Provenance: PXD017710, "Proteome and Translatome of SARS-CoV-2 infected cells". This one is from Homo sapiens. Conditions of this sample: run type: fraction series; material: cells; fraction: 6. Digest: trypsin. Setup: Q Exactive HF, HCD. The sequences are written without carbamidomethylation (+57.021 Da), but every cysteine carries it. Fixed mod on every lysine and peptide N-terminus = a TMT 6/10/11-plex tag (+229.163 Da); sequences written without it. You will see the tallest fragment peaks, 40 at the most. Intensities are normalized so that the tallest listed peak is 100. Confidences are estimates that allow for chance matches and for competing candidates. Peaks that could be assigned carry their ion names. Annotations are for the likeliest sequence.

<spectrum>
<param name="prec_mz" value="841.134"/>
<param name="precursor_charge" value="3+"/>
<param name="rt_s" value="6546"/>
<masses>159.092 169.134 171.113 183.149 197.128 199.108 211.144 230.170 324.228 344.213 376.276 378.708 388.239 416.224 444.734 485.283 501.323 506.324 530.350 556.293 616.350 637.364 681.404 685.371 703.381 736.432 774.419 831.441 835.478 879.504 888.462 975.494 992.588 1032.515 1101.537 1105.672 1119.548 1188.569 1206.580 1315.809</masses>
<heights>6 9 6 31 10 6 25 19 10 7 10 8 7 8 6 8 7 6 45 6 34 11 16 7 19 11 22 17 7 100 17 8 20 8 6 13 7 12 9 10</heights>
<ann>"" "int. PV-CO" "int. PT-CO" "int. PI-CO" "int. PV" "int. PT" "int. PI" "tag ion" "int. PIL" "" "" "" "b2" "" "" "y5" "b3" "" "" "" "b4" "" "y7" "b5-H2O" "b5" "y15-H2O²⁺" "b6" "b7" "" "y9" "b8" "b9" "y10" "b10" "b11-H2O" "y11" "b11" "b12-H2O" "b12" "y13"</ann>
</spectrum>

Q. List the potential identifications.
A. ASLDSAGGSGSSPILLPTPVVGGPR
Confidence in the match: 99%
Other possibilities: none

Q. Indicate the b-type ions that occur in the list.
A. b2, b3, b4, b5, b6, b7, b8, b9, b10, b11 and b12.